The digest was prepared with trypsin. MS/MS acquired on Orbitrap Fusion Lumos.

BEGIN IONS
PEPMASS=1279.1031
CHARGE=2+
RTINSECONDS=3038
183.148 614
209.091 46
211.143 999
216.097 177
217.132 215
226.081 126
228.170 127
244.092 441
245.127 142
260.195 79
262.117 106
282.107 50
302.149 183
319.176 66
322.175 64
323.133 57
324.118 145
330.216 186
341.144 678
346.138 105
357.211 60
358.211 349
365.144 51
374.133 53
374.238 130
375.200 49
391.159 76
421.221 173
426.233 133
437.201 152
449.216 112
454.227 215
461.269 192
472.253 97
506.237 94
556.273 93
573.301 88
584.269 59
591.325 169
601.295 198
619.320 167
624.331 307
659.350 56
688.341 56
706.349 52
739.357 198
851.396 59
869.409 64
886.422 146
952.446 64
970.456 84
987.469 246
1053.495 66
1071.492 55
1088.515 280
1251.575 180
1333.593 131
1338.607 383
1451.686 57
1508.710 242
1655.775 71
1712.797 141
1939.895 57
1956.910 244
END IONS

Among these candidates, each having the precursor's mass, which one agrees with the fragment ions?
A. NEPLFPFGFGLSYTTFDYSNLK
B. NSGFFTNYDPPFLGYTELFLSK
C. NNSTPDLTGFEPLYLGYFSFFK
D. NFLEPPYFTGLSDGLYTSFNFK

A fits best. Number of matched b and y ions: 19 for A, 1 for B, 0 for C and 4 for D.

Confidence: highly likely, 90%
Ions assigned: 183.15 int. PL-CO | 211.14 int. PL | 216.10 a2+ | 217.13 int. FP-CO | 226.08 b2-H2O+ | 244.09 b2+ | 245.13 int. FP | 260.20 y2+ | 262.12 int. GFG | 302.15 int. PFG | 323.13 b3-H2O+ | 324.12 b3-NH3+ | 341.14 b3+ | 357.21 y3-NH3+ | 358.21 int. PLF | 365.14 int. YSN | 374.24 y3+ | 375.20 int. GFGL | 426.23 a4+ | 437.20 b4-NH3+ | 449.22 int. FPFG | 454.23 b4+ | 461.27 y4+ | 506.24 int. PFGFG | 573.30 a5+ | 584.27 b5-NH3+ | 601.30 b5+ | 619.32 int. PFGFGL | 624.33 y5+ | 659.35 int. PLFPFG | 739.36 y6+ | 869.41 y7-NH3+ | 886.42 y7+ | 970.46 y8-NH3+ | 987.47 y8+ | 1071.49 y9-NH3+ | 1088.52 y9+ | 1251.58 y10+ | 1338.61 y11+ | 1451.69 y12+ | 1508.71 y13+ | 1655.78 y14+ | 1712.80 y15+ | 1939.90 y17-NH3+ | 1956.91 y17+